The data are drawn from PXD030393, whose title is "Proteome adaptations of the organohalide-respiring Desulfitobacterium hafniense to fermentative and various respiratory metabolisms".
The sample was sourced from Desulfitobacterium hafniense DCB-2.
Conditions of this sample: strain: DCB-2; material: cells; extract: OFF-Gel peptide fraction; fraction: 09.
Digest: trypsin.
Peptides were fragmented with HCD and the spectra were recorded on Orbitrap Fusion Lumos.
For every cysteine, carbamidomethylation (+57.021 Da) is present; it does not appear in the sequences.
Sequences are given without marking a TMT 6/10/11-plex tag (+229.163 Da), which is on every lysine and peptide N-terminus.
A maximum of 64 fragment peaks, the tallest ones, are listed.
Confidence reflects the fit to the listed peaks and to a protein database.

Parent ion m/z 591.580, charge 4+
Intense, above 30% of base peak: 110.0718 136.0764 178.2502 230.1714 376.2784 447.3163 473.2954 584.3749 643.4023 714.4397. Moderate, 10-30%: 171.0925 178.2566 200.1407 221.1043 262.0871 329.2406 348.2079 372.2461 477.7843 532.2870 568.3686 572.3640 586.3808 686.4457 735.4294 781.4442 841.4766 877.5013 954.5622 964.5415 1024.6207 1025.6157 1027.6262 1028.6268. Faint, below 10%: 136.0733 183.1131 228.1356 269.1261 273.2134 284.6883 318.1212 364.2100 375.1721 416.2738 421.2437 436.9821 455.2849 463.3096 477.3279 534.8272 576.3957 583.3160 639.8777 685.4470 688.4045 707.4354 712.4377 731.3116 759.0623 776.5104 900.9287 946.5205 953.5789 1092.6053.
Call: AATLGAYSAM[Oxidation]NIIEQHAK [very strong, 99%]
PTMs: oxidation on M10
Elemental formula: C98[13C]8H173N25[15N]2O31S
Theoretical neutral mass: 2362.2721 Da
Intensity explained: 63%
Residues whose order the peaks leave open: A1-A2, A9-I12
Marked peaks: immonium H at 110.0718 | immonium Y at 136.0764 | int(NI-CO) at 200.1407 | int(NI) at 228.1356 | whole tag at 230.1714 | int(M[Oxidation]N) at 262.0871 | a1 at 273.2134 | y4-NH3++ at 348.2079 | b2 at 372.2461 | int(M[Oxidation]NI) at 375.1721 | y1 at 376.2784 | y5++ at 421.2437 | y2 at 447.3163 | b3-H2O at 455.2849 | b3 at 473.2954 | y6++ at 477.7843 | b4-H2O at 568.3686 | y3 at 584.3749 | b4 at 586.3808 | b5 at 643.4023 | a6 at 686.4457 | y4 at 712.4377 | b6 at 714.4397 | y5 at 841.4766 | b7 at 877.5013 | b8-H2O at 946.5205 | y6 at 954.5622 | b8 at 964.5415